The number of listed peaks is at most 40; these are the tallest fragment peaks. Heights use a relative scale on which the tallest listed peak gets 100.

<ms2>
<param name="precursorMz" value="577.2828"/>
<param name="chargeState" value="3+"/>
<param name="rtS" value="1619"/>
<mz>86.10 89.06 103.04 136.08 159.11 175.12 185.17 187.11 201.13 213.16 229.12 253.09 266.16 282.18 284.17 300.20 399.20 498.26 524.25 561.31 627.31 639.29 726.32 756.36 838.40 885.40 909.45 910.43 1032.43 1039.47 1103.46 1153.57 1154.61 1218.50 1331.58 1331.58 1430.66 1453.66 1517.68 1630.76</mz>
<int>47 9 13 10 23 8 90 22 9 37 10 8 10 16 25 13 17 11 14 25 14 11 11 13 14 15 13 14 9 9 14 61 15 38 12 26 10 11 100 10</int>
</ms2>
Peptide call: VISVIDAM[Oxidation]EEEVDHK (prob. 0.99)
Modifications: oxidation on M8
Monoisotopic mass: 1728.8240 Da
Precursor mass error: +1.5 ppm
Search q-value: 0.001
Ion assignments:
86.10: L/I immonium
159.11: int SV-CO
185.17: a2
187.11: int SV
201.13: int IS
213.16: b2
229.12: int ID
253.09: int DH
266.16: y2-H2O
282.18: b3-H2O
284.17: y2
300.20: b3
399.20: y3
498.26: y4
627.31: y5
756.36: y6
885.40: y7
1032.43: y8
1039.47: y9-CH4SO
1103.46: y9
1218.50: y10
1331.58: y11
1430.66: y12
1517.68: y13
1630.76: y14

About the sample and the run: Species sampled: Schistosoma haematobium. Conditions of this sample: run type: fraction series; strain: Egyptian strain; extract: OFFGEL fraction, trypsin digest; fraction: 5. The protease here was trypsin. MS used: TripleTOF 5600.